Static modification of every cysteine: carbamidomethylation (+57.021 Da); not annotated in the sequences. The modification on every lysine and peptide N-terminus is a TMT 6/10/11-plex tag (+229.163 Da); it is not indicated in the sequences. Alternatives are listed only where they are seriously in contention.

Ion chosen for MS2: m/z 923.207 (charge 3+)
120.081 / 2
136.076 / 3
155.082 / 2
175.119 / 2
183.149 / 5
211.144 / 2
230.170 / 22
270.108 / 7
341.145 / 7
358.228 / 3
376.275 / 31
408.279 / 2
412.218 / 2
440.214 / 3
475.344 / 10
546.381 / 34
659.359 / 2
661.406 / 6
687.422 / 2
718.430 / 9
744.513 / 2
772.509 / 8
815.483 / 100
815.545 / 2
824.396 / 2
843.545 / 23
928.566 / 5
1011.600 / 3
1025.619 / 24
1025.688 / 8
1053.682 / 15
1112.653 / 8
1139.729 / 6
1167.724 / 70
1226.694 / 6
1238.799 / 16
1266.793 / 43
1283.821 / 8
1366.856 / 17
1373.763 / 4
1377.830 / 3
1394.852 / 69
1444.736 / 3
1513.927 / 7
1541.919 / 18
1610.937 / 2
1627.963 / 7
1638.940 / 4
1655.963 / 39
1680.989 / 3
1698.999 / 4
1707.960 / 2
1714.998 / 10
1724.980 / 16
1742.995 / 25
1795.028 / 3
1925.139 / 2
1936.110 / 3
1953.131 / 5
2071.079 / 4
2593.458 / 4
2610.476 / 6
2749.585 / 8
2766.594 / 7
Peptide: GAGKAPLNVQFNSPLPGDAVK
Posterior probability: 99%
Modified residues: only the fixed ones
Elemental formula: C117[13C]12H210N29[15N]3O34
Share of listed intensity explained: 91%
Bonds covered: 17 of 20
Identified fragments:
ion	m/z
y1+	376.275
y2+	475.344
y3+	546.381
y4+	661.406
y5+	718.430
y6+	815.483
y7+	928.566
y8+	1025.619
y9+	1112.653
y10+	1226.694
y11+	1373.763
b2+	358.228
b4+	772.509
b5+	843.545
b7+	1053.682
b8+	1167.724
b9+	1266.793
b10+	1394.852
b11+	1541.919
b12+	1655.963
b13+	1742.995
b15+	1953.131
b10-NH3+	1377.830
b12-NH3+	1638.940
b13-H2O+	1724.980
b15-NH3+	1936.110
a4+	744.513
a5+	815.545
a7+	1025.688
a8+	1139.729
a9+	1238.799
a10+	1366.856
a11+	1513.927
a12+	1627.963
a13+	1714.998
a15+	1925.139
internal PG	155.082
internal PL-CO	183.149
internal PL	211.144
internal PGD	270.108
internal PGDA	341.145
internal NSPL	412.218
internal PGDAV	440.214
imm. F	120.081
intact tag	230.170

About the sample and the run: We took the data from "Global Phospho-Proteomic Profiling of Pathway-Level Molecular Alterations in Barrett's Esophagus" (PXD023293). The sample was taken from Homo sapiens. Pilot study mapping proteome and phosphoproteome changes in Barrett's esophagus lesions versus paired adjacent normal squamous tissue and biopsies from non-Barrett's patients. Two cohorts of ten biopsies each (discovery, deeply fractionated; validation, shallow) were TMT-multiplexed, with phosphopeptide enrichment. Sample details: material: esophageal biopsy; multiplexed: Barrett's esophagus, paired adjacent normal and non-Barrett's control biopsies. Digestion enzyme: trypsin. Source instrument: Q Exactive HF-X. Note that fragments of known charge are reported as if singly charged.